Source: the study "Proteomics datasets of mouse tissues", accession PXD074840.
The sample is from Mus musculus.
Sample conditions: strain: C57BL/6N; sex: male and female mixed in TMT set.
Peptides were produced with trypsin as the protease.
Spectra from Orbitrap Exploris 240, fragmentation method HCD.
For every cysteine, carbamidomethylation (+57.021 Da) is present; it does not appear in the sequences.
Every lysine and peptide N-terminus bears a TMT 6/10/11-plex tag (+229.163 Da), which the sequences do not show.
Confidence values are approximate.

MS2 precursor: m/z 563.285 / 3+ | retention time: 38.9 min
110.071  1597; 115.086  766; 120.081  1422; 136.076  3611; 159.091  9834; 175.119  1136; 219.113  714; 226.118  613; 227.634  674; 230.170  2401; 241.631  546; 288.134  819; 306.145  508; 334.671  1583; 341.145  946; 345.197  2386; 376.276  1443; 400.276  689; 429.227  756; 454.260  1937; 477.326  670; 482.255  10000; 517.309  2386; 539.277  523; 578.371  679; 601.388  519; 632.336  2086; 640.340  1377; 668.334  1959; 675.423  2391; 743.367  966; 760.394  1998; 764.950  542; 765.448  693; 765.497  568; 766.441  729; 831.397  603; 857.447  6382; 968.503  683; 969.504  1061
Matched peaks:
imm H	110.07
imm Y	136.08
imm W	159.09
y1	175.12
PQ internal	226.12
whole tag	230.17
b2^2+	241.63
b3^2+	334.67
PQD internal	341.15
b1	345.20
y7^2+	429.23
a2	454.26
b2	482.26
y4	517.31
y5	632.34
a3	640.34
b3	668.33
y6-17	743.37
y6	760.39
b4	831.40
y7	857.45
Candidate peptides:
  DHWYPQDLQTR [99%]
Modifications: only the fixed ones
Calculated monoisotopic mass: 1686.8317 Da
Matched intensity: 77%
Cleavages seen: 8 of 10
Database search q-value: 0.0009
Precursor neutral mass: 1686.833 Da
Termini: one end was not made by the enzyme
Residues the ladder does not order: L8-T10